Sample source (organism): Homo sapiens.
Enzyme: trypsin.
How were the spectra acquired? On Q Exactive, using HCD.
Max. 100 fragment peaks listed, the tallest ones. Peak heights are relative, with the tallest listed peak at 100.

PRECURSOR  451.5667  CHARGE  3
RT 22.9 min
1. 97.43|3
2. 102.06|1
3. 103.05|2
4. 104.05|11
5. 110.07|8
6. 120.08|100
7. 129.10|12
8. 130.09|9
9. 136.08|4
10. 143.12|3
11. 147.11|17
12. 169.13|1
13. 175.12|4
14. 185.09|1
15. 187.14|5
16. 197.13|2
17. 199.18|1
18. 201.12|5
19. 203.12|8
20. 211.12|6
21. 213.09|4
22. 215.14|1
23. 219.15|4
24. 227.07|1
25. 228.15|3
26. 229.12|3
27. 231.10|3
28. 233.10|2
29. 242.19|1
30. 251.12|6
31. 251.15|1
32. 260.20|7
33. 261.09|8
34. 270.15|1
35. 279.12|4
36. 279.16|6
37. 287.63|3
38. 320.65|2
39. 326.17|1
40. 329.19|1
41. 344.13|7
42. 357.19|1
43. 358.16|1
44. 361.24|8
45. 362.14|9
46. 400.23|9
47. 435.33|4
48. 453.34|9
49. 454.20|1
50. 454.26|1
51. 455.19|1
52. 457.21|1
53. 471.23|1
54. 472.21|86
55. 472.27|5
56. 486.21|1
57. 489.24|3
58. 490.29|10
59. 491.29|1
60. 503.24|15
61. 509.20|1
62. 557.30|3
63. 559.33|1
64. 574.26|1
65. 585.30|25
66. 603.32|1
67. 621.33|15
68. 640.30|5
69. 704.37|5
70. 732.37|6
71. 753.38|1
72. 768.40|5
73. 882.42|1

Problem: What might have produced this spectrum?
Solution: AREDIFMETLK
Confidence: firm

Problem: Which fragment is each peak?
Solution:
102.06  E immonium
104.05  M immonium
120.08  F immonium
129.10  y1-18
130.09  y1-17
147.11  y1
187.14  internal-TL-28
197.13  internal-TL-18
201.12  internal-DI-28
211.12  b2-17
213.09  internal-ET-18
215.14  internal-TL
228.15  b2
229.12  internal-DI
231.10  internal-ET
233.10  internal-ME-28
242.19  y2-18
251.12  internal-FM-28
260.20  y2
261.09  internal-ME
279.12  internal-FM
329.19  a3
344.13  internal-MET-18
357.19  b3
358.16  internal-EDI
361.24  y3
362.14  internal-MET
454.20  b4-18
455.19  b4-17
472.21  b4
472.27  y4-18
490.29  y4
509.20  internal-FMET
557.30  a5
585.30  b5
603.32  y5-18
621.33  y5
704.37  a6
732.37  b6
768.40  y6